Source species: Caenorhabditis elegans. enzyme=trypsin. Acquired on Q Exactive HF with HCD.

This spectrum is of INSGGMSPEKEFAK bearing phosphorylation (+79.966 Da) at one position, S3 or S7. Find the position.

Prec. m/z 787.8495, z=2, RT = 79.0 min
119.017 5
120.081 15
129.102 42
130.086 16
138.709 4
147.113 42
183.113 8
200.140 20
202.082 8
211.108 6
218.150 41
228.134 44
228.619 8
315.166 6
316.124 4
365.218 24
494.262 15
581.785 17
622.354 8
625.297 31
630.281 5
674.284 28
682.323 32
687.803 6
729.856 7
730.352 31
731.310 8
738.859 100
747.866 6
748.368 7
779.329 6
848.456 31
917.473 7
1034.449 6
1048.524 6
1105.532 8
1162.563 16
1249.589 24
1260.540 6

Checked against b3 at 315.166 and y11 at 1260.540: S7 fits, no fit for S3. So it is S7: INSGGMS[Phospho]PEKEFAK.

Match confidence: secure, 99%
Interpreted peaks:
immonium F 120.08
y1-18 129.10
y1-17 130.09
y1 147.11
a2 200.14
int. NS 202.08
b2-17 211.11
y2 218.15
b2 228.13
b3 315.17
int. NSGG 316.12
y3 365.22
y4 494.26
y11-98^2 581.79
y5 622.35
y12-98^2 625.30
b12-98^2 630.28
y12^2 674.28
y13-98^2 682.32
y13^2 731.31
p-98^2 738.86
p-17^2 779.33
y7 848.46
y8-98 917.47
y9-98 1048.52
y10-98 1105.53
y11-98 1162.56
y12-98 1249.59
y11 1260.54